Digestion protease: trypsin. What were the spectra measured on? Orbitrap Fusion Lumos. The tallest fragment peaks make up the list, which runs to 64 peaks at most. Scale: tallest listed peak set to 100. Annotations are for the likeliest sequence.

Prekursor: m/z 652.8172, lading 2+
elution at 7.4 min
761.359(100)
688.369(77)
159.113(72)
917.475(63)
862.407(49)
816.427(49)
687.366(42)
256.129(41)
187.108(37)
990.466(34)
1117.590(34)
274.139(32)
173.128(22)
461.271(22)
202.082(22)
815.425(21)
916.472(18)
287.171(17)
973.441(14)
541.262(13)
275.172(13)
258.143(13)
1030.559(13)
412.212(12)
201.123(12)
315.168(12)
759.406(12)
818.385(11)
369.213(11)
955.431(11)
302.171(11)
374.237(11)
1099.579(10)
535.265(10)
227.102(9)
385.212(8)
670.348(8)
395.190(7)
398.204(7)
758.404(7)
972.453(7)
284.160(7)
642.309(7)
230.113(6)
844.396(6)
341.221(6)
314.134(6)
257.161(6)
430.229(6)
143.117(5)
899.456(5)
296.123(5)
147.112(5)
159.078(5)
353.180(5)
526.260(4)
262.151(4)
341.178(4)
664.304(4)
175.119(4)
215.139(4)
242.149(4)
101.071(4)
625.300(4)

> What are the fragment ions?
y1 +R	175.119
y2 +S	262.151
y4 +C[Carbamidomethyl]L	535.265
y5 +E	664.304
y6 +P	761.359
y7 +T	862.407
y8 +Q	990.466
b3 +SGG	202.082
b4 +L	315.168
y7-H2O	844.396
y8-H2O	972.453
y8-NH3	973.441
b6-H2O	526.260
a4	287.171
immonium Q	101.071

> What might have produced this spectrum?
SGGLQTPEC[Carbamidomethyl]LSR (secure, 99%)

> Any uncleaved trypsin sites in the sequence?
None were missed.